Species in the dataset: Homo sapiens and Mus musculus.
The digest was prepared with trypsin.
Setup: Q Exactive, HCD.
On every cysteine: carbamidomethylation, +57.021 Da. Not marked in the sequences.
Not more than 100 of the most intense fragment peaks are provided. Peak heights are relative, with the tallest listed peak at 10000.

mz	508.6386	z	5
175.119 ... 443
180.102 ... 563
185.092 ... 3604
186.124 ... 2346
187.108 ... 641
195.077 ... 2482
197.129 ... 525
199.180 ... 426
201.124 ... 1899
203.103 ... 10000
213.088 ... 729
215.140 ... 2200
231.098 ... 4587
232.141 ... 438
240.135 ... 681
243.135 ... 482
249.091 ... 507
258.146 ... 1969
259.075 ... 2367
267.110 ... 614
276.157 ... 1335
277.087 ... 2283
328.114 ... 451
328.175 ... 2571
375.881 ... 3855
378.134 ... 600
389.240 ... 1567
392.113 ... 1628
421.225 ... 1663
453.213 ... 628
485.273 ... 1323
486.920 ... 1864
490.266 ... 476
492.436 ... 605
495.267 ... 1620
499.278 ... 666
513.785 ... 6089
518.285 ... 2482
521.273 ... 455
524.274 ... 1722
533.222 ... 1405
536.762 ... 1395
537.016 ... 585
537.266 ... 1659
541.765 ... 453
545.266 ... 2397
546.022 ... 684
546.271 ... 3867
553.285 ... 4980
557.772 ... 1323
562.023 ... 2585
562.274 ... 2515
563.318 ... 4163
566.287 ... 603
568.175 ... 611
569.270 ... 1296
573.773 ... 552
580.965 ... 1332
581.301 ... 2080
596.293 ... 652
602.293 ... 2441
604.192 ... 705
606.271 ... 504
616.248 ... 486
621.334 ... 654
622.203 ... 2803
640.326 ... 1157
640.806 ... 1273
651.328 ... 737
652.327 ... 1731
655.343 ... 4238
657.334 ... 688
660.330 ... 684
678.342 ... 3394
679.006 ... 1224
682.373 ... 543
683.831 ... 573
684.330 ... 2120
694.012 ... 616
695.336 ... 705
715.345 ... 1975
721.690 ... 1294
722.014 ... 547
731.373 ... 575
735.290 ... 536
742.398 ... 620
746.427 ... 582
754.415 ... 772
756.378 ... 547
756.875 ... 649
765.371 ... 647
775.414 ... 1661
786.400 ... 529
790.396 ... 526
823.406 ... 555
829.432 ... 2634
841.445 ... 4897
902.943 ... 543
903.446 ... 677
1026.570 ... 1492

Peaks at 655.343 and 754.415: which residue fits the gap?
Spacing 99.072 -> valine (V), residue mass 99.068.

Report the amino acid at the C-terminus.
Lysine (K)

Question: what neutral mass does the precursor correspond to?
Applying (m/z − 1.00728) × 5 yields 2538.157 Da.

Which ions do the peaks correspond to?
276.157 y2+ +EK | 389.240 y3+ +L | 518.285 y4+ +E | 655.343 y5+ +H | 328.175 y5++ | 754.415 y6+ +V | 841.445 y7+ +S | 421.225 y7++ | 485.273 y8++ +K | 1026.570 y9+ +G | 513.785 y9++ | 563.318 y10++ +V | 375.881 y10+++ | 678.342 y12++ +DD | 742.398 y13++ +K | 495.267 y13+++ | 524.274 y14+++ +S | 829.432 y15++ +S | 553.285 y15+++ | 902.943 y16++ +M(ox) | 602.293 y16+++ | 231.098 b2+ +TE | 378.134 b3+ +M(ox) | 622.203 b5+ +ED | 735.290 b6+ +L | 258.146 y2-H2O+ | 213.088 b2-H2O+ | 604.192 b5-H2O+ | 203.103 a2+ | 186.124 internal-GK | 187.108 internal-SV | 215.140 internal-EL-CO | 243.135 internal-EL | 249.091 internal-EM(ox)-CO | 259.075 internal-EM(ox)-H2O | 267.110 internal-HE | 277.087 internal-EM(ox) | 392.113 internal-M(ox)ED | 453.213 internal-SVHE | 903.446 y16++ iso1

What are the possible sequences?
TEM(ox)EDLM(ox)SSKDDVGKSVHELEK (99%)

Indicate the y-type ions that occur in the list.
y2, y3, y4, y5, y6, y7, y8, y9, y10, y12, y13, y14, y15 and y16.

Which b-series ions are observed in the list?
b2, b3, b5 and b6.

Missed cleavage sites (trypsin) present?
2 (after K10 and K15).

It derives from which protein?
Myosin-9 (MYH9, P35579, Homo sapiens), residues 1504 to 1525; the same sequence is also encoded elsewhere (other genes: 1).